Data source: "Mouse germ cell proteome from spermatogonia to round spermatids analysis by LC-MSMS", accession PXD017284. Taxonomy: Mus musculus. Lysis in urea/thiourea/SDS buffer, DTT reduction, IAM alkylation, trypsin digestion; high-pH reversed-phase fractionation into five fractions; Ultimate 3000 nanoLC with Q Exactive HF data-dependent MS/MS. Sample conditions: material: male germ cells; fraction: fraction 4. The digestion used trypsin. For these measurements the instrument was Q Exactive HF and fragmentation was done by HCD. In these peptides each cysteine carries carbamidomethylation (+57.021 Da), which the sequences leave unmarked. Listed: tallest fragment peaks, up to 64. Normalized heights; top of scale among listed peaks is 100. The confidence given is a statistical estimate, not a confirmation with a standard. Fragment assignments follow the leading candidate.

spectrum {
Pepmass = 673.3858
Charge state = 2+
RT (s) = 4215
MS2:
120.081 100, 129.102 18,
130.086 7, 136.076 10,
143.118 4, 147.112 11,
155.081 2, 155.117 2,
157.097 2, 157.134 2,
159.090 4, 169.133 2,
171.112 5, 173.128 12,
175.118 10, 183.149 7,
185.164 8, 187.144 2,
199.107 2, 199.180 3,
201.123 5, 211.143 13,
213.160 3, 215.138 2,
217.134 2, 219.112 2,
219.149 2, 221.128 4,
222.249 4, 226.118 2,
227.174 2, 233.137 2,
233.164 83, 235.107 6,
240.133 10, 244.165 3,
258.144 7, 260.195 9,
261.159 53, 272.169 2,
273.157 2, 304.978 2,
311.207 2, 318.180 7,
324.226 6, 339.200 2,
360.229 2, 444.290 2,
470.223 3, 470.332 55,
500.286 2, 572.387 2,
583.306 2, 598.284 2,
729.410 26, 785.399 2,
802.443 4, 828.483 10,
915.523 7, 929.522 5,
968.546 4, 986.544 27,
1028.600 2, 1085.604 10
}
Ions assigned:
* 147.112 = y1 +K
* 260.195 = y2 +I
* 470.332 = y4 +PL
* 729.410 = y7 +GSD
* 828.483 = y8 +V
* 929.522 = y9 +T
* 986.544 = y10 +G
* 1085.604 = y11 +V
* 261.159 = b2 +FL
* 360.229 = b3 +V
* 129.102 = y1-H2O
* 130.086 = y1-NH3
* 968.546 = y10-H2O
* 500.286 = b5-H2O
* 233.164 = a2
* 157.097 = internal-VG
* 173.128 = internal-TV-CO
* 183.149 = internal-PL-CO
* 185.164 = internal-LV-CO
* 199.180 = internal-LI-CO
* 201.123 = internal-TV
* 211.143 = internal-PL
* 213.160 = internal-LV
* 227.174 = internal-LI
* 240.133 = internal-VGT-H2O
* 258.144 = internal-VGT
* 324.226 = internal-PLI
* 120.081 = Imm-F
ID: FLVGTVGSDPLIK 99%
Modified residues: none
Chemical formula: C63H104N14O18
Theoretical neutral mass: 1344.7653 Da
Species: Mus musculus
Neutral mass: 1344.757 Da